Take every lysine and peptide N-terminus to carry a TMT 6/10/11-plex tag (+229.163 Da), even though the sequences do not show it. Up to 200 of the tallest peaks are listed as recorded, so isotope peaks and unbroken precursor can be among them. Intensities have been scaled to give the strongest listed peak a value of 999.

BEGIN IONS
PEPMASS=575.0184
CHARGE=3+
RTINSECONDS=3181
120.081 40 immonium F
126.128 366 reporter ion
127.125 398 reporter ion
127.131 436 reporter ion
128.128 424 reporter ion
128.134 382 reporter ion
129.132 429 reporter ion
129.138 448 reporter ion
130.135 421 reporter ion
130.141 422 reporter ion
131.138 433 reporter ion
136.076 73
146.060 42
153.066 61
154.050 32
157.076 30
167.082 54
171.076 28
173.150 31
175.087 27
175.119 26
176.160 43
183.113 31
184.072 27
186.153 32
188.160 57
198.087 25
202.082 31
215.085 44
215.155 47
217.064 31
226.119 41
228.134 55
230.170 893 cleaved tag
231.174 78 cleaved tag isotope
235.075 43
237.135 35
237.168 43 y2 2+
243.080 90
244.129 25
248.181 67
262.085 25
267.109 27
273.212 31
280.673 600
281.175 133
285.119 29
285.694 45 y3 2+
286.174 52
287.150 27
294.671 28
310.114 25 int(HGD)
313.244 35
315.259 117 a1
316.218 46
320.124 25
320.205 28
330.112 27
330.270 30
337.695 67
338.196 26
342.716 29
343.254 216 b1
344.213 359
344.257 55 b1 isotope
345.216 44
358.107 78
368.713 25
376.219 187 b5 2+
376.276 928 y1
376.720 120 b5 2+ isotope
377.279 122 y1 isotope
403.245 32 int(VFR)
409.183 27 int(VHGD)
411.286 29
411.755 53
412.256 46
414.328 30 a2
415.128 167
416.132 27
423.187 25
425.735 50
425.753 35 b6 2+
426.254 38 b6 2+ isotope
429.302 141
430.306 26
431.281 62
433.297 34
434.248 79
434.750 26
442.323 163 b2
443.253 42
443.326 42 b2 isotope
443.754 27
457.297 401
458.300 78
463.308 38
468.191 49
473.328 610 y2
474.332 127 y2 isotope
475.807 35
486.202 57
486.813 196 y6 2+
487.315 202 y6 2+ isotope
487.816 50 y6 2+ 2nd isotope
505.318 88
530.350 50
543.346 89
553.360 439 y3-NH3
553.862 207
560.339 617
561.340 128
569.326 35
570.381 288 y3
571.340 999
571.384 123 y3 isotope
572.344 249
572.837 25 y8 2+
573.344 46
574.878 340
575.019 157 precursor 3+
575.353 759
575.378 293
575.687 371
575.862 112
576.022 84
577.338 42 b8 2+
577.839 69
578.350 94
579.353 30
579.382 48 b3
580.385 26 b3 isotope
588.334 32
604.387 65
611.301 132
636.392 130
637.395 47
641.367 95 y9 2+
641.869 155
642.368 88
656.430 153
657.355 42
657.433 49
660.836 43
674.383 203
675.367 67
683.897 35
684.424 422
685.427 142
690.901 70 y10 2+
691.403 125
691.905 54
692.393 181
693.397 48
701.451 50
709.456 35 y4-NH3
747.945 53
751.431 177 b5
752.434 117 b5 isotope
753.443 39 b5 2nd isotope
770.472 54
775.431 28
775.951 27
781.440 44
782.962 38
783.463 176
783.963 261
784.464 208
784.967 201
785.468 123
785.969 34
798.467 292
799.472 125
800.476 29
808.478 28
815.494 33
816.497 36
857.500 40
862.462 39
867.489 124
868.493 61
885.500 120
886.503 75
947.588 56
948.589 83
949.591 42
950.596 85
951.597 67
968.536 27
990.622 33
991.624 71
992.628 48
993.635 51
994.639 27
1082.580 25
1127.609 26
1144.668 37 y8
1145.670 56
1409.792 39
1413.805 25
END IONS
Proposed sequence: LVHGDVFRPPK
Confidence in the match: confident, 99%
Not ruled out: -
Modified residues: only the fixed ones
Calculated mass: 1722.0347 Da
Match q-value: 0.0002
From protein: Transmembrane 9 superfamily member (TM9SF4, Q9V3N6)
Position in protein: 317-327

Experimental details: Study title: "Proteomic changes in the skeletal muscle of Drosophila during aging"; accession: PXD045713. The sample material stems from Drosophila melanogaster. The sample: run type: fraction series; strain: w1118; material: thorax (skeletal muscle), male; mixed conditions: age 1 week and 8 weeks; fraction: 9. Peptides were generated by digestion with trypsin. Tandem mass spectra were obtained on Orbitrap Fusion by means of HCD fragmentation.